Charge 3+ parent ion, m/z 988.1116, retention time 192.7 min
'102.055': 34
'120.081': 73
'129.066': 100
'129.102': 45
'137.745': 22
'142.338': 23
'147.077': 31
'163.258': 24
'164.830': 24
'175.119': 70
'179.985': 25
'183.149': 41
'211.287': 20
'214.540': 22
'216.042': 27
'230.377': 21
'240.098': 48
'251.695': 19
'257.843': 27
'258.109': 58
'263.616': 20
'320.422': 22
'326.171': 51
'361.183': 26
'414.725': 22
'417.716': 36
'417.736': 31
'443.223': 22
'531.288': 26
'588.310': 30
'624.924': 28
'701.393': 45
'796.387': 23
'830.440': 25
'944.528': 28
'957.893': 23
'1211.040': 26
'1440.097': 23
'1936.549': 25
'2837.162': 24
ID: EQPLDEEM(+15.99)KEAFQNAY(+79.97)LELGGLGER
Chance of being right: 90%
Other contenders: nothing close
Modifications: oxidation on M8 and phosphorylation on Y16 | Formula: C124H193N32O48PS | Matched intensity: 39% | Bonds covered: 7 of 24 | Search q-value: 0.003 | From protein: Sodium/potassium-transporting ATPase subunit alpha-3 (Atp1a3, Q6PIC6) | Location: 517-541 | Organism: Mus musculus | Measured neutral mass: 2961.313 Da | Order not shown by the fragments: E1-Q2, P3-L17, G21-L22, G23-E24
Peak assignments: 102.055 (a1), 120.081 (imm F), 175.119 (y1), 216.042 (imm Y(ph)), 240.098 (b2-H2O), 258.109 (b2), 326.171 (PLD internal), 361.183 (y3), 531.288 (y5), 588.310 (y6), 701.393 (y7), 830.440 (y8)

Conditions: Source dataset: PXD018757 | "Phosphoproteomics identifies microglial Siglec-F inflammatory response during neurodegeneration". The origin of the sample is Mus musculus. Sample conditions: method: TMT labelled, phosphopeptide enrichment, LC-MS/MS; extract: phosphotyrosine enrichment. The protease here was trypsin. The data were collected using HCD fragmentation.